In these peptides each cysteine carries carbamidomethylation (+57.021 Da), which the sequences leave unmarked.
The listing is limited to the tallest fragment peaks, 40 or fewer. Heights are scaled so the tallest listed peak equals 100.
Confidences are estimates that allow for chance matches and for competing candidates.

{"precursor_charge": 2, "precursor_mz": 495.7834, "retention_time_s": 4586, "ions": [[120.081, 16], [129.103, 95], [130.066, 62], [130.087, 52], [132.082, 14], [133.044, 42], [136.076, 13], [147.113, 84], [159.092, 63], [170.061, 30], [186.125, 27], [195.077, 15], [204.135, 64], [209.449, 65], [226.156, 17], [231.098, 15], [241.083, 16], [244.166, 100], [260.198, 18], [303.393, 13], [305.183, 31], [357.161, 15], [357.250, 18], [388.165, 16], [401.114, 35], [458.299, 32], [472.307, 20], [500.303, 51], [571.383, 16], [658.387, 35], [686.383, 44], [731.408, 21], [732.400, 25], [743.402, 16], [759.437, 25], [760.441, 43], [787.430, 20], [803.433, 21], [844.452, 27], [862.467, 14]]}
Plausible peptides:
- RMLVWTGK - near certain
Chemical formula: C45H75N13O10S
Calculated mass: 989.5481 Da
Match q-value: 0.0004
Source protein: UPF0389 protein CG9231 (CG9231, Q9VW12)
Taxon: Drosophila melanogaster
Stretches of unproven order: R1-V4
Assigned peaks:
* 129.103 = y1-H2O
* 147.113 = y1
* 204.135 = y2
* 159.092 = immonium W
* 130.087 = y1-NH3
* 500.303 = b4
* 686.383 = b5
* 658.387 = a5
* 305.183 = y3
* 186.125 = y2-H2O
* 844.452 = b7
* 759.437 = a6
* 472.307 = a4
* 787.430 = b6

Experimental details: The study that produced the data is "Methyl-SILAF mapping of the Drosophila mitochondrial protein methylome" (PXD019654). Sample organism: Drosophila melanogaster. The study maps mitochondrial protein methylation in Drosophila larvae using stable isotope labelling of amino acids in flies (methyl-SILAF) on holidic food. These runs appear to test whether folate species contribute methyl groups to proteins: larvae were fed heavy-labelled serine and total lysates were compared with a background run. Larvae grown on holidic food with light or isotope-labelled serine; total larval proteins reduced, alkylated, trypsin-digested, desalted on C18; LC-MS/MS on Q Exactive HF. Enzymatic digestion was performed using trypsin. Fragmentation by HCD.